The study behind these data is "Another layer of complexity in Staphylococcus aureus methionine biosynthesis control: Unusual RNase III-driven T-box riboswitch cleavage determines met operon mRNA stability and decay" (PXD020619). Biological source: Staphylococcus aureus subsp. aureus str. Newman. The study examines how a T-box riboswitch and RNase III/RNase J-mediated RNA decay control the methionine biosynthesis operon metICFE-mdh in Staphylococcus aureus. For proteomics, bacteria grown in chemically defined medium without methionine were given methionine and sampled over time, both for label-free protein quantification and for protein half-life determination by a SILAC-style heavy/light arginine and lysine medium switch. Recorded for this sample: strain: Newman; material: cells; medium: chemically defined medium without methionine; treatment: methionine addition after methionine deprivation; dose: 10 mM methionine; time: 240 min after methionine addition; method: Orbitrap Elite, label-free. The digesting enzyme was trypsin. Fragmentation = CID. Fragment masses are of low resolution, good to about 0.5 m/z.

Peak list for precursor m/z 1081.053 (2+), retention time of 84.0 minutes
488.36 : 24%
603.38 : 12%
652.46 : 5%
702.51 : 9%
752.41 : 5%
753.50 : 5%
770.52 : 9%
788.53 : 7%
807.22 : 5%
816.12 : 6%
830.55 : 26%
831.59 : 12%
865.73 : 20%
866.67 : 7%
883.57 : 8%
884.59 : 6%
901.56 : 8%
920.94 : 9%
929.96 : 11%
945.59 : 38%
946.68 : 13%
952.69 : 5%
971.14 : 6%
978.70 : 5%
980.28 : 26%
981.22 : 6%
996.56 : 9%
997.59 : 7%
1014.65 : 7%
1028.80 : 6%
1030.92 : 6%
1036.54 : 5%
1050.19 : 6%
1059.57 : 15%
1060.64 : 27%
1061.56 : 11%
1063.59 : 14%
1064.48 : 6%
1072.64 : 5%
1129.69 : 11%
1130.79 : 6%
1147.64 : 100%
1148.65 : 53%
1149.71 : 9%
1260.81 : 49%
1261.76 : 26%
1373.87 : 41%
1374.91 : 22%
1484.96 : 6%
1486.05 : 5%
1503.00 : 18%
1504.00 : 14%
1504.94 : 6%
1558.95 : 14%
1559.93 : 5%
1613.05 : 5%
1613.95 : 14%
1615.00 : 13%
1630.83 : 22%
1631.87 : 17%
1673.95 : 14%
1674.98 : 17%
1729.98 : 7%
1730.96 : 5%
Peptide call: TTTQVQELISDDKVDEIAR, 99%
Mods: none
Monoisotopic mass: 2160.0910 Da
Intensity explained: 83%
Fragment ions: 488.36 is y4 | 603.38 is y5 | 702.51 is y6 | 770.52 is b7-H2O | 788.53 is b7 | 816.12 is y14(2+) | 830.55 is y7 | 831.59 is y7 13C | 865.73 is y15(2+) | 883.57 is b8-H2O | 901.56 is b8 | 945.59 is y8 | 946.68 is y8 13C | 971.14 is y17-H2O(2+) | 980.28 is y17(2+) | 996.56 is b9-H2O | 1014.65 is b9 | 1060.64 is y9 | 1061.56 is y9 13C | 1129.69 is y10-H2O | 1130.79 is y10-H2O 13C | 1147.64 is y10 | 1148.65 is y10 13C | 1260.81 is y11 | 1261.76 is y11 13C | 1373.87 is y12 | 1374.91 is y12 13C | 1484.96 is y13-H2O | 1486.05 is y13-H2O 13C | 1503.00 is y13 | 1504.00 is y13 13C | 1558.95 is b14 | 1559.93 is b14 13C | 1613.05 is y14-H2O | 1613.95 is y14-NH3 | 1615.00 is y14-NH3 13C | 1630.83 is y14 | 1631.87 is y14 13C | 1673.95 is b15 | 1674.98 is b15 13C | 1729.98 is y15 | 1730.96 is y15 13C